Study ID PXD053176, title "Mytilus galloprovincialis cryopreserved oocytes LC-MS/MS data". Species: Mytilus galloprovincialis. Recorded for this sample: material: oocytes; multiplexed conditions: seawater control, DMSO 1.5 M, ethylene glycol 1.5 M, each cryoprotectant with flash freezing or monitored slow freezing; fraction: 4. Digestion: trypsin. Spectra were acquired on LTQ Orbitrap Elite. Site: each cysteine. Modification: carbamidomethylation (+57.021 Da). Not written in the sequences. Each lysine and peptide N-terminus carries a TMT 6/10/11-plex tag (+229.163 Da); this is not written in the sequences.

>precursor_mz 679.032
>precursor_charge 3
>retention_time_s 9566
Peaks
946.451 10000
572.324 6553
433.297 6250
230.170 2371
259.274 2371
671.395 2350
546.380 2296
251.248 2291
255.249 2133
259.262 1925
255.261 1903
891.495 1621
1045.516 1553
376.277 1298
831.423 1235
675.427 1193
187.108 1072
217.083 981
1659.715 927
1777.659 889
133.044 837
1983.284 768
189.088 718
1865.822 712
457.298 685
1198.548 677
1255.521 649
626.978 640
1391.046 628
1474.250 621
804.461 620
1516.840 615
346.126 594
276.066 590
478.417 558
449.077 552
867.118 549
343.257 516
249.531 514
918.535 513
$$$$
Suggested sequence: LNDVCDVVSEELGK [0.99]
Formula: C81[13C]8H149N19[15N]2O30S
Calculated monoisotopic mass: 2034.0709 Da
Bonds covered: 13 of 13
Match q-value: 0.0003
Protein's organism: Mytilus galloprovincialis
Measured neutral mass: 2034.074 Da
Order taken from the database: none
Peaks accounted for: 946.451 -> b6 | 572.324 -> b3 | 433.297 -> y2 | 230.170 -> intact tag | 671.395 -> b4 | 546.380 -> y3 | 891.495 -> y6 | 1045.516 -> b7 | 376.277 -> y1 | 831.423 -> b5 | 675.427 -> y4 | 187.108 -> int VS | 217.083 -> int SE | 133.044 -> C(cam) immonium | 189.088 -> int SE-CO | 457.298 -> b2 | 804.461 -> y5 | 346.126 -> int SEE | 276.066 -> int CD | 343.257 -> b1